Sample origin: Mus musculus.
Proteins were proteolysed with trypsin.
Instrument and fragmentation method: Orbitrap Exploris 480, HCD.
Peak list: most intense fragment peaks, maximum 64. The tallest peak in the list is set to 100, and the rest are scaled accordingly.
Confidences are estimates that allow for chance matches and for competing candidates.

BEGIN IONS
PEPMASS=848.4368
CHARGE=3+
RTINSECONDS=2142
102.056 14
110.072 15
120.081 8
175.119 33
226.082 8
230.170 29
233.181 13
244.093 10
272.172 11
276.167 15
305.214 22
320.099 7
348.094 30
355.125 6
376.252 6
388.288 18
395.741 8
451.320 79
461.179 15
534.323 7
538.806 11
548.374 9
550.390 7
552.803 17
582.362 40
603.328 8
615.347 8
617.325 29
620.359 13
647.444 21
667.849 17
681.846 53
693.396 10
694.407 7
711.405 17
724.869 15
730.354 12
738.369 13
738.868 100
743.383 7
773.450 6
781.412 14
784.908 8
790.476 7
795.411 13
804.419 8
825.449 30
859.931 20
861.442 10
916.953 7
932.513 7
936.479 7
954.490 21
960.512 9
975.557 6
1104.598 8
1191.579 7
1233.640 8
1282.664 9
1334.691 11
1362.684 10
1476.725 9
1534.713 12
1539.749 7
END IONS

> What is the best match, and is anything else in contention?
(+304.21)-RLSEGQEEENLENEMK(+304.21)
Confidence in the match: 99%
Other candidates: n/a

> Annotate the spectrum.
b10²⁺ at 738.868, y1 at 451.320, b9²⁺ at 681.846, y2 at 582.362, y4 at 825.449, b8²⁺ at 617.325, tag ion at 305.214, y5 at 954.490, b12²⁺ at 859.931, y3 at 711.405, b7²⁺ at 552.803, imm E at 102.056, b11²⁺ at 795.411, b10-NH3²⁺ at 730.354, a9 at 1334.691, internal EN at 244.093, b9 at 1362.684, y3-H2O at 693.396, b10 at 1476.725, internal EN-H2O at 226.082, b7 at 1104.598, b4²⁺ at 395.741, b8 at 1233.640, b4 at 790.476, b13²⁺ at 916.953, y5-H2O at 936.479, b6 at 975.557, b4-NH3 at 773.450

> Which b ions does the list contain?
b4, b6, b7, b8, b9, b10, b11, b12 and b13.

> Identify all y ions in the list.
y1, y2, y3, y4 and y5.

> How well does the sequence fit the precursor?
theoretical_mz=848.4350; error=+2.2 ppm.

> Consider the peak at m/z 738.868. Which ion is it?
The peak at m/z 738.868 belongs to b10²⁺, i.e. the first 10 residues (RLSEGQEEEN), charge 2+.